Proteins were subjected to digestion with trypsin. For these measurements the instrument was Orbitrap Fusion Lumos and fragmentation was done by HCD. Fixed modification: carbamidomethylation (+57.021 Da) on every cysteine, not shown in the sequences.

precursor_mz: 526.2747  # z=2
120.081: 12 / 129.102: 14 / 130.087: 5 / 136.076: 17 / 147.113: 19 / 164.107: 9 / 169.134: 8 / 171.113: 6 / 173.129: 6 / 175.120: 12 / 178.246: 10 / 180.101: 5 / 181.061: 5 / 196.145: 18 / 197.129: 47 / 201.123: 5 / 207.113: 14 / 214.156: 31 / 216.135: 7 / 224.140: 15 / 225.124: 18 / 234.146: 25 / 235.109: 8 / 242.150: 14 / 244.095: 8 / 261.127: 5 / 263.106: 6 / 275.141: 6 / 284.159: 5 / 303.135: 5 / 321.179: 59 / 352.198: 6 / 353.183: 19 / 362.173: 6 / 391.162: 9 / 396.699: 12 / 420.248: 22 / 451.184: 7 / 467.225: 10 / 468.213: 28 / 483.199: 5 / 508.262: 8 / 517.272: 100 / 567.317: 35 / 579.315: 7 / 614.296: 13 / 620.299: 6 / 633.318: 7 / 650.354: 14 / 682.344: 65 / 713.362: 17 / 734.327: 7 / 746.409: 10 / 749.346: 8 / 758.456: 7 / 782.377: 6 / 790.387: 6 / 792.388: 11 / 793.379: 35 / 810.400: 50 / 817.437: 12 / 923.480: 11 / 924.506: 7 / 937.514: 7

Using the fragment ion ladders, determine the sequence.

The neutral mass calculated from the precursor m/z 526.2747 and charge 2+ is 1050.535 Da.

The y ladder begins at 19.018 (water plus a proton) and is read from the C-terminus:
y1 147.113: +128.095 = K
y2 234.146: +87.033 = S
y3 321.179: +87.033 = S
y4 420.248: +99.069 = V
y5 567.317: +147.069 = F
y6 682.344: +115.027 = D
y7 810.400: +128.056 = Q
y8 923.480: +113.080 = L/I
Delta (MH+ - last y): 128.06 = Q

The peptide QLQDFVSSK is the match, with a theoretical mass of 1050.535 Da. Note that the steps do not separate L from I.

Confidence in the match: confident
Annotated peaks: 147.113: y1, 234.146: y2, 321.179: y3, 420.248: y4, 567.317: y5, 284.159: y5^2, 682.344: y6, 810.400: y7, 923.480: y8, 242.150: b2, 129.102: y1-H2O, 130.087: y1-NH3, 216.135: y2-H2O, 792.388: y7-H2O, 793.379: y7-NH3, 396.699: y7-H2O^2, 224.140: b2-H2O, 225.124: b2-NH3, 352.198: b3-H2O, 353.183: b3-NH3, 467.225: b4-H2O, 468.213: b4-NH3, 614.296: b5-H2O, 713.362: b6-H2O, 214.156: a2, 517.272: precursor-H2O^2, 235.109: internal DF-CO, 244.095: internal QD, 263.106: internal DF, 362.173: internal DFV, 391.162: internal QDF, 120.081: Imm-F